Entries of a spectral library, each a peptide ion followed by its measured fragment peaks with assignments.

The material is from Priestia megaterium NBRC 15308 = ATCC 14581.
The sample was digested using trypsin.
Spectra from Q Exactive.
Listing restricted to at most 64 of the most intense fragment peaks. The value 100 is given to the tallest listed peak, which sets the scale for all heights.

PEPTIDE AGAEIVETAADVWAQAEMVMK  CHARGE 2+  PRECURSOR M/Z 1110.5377
155.082 -> 57
155.117 -> 12
159.091 -> 18 "immonium W"
167.081 -> 8
171.113 -> 8
173.091 -> 15
183.113 -> 19
195.076 -> 11
197.129 -> 33
200.103 -> 63 "b(3)"
201.087 -> 83
212.103 -> 13
213.086 -> 14
213.161 -> 13
215.139 -> 15
223.217 -> 11
229.118 -> 29
243.133 -> 17
258.109 -> 44 "GAE internal"
266.113 -> 35
268.166 -> 34
278.153 -> 46 "y(2)"
283.140 -> 24
284.124 -> 26
301.150 -> 22 "a(4)"
311.135 -> 35 "b(4)-H2O"
314.171 -> 35 "AEI internal"
328.187 -> 28
329.146 -> 100 "b(4)"
332.128 -> 21 "AEM internal"
353.177 -> 25
357.183 -> 19
371.192 -> 18 "GAEI internal"
383.193 -> 35
386.180 -> 20 "WAQ internal"
397.209 -> 43
400.181 -> 40 "AQAE internal"
412.183 -> 14
414.235 -> 23 "a(5)"
428.212 -> 11
442.227 -> 20 "b(5)"
443.160 -> 11
483.219 -> 23
496.277 -> 23
508.261 -> 40 "y(4)"
542.228 -> 16
559.254 -> 8
586.273 -> 9
597.320 -> 10
637.302 -> 32 "y(5)"
671.320 -> 22
708.340 -> 30 "y(6)"
816.370 -> 18
819.364 -> 20 "y(7)-NH3"
824.412 -> 10 "b(9)-H2O"
836.403 -> 21 "y(7)"
907.437 -> 55 "y(8)"
1025.165 -> 10
1093.512 -> 38 "y(9)"
1192.557 -> 12
1307.633 -> 17
1379.629 -> 22
1551.708 -> 11
2251.842 -> 11
Estimated confidence: high, 99%

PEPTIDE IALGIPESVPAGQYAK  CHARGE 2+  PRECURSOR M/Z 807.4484
112.111 -> 6
113.219 -> 3
129.102 -> 14 "y(1)-H2O"
136.076 -> 5 "immonium Y"
143.118 -> 31
144.054 -> 3
147.113 -> 6 "y(1)"
154.159 -> 7
157.134 -> 23 "a(2)"
171.113 -> 9
173.092 -> 3
175.118 -> 7
183.149 -> 3
185.128 -> 38 "b(2)"
197.128 -> 11
199.180 -> 17
222.111 -> 3
225.196 -> 17
226.118 -> 4 "PAG internal"
226.633 -> 3
227.102 -> 17
227.175 -> 10
239.175 -> 13
242.149 -> 58 "ALG internal"
253.191 -> 28
284.197 -> 42 "LGI internal"
296.124 -> 10 "PES-H2O internal"
298.212 -> 9 "b(3)"
310.212 -> 14
314.135 -> 6 "PES internal"
322.186 -> 8
327.239 -> 70 "a(4)"
354.176 -> 16 "PAGQ internal"
355.233 -> 67 "b(4)"
366.277 -> 9
381.213 -> 6 "y(3)"
395.190 -> 4
423.296 -> 8
440.323 -> 10
489.241 -> 4
517.234 -> 5
566.291 -> 7 "y(5)"
569.790 -> 4
588.279 -> 10 "PAGQYA internal"
606.284 -> 3
673.327 -> 9
732.525 -> 3
734.381 -> 100 "y(7)"
920.477 -> 9 "y(9)"
944.480 -> 7
1059.505 -> 7
1146.578 -> 56 "y(11)"
1388.615 -> 7
1646.215 -> 4
Estimated confidence: high, 99%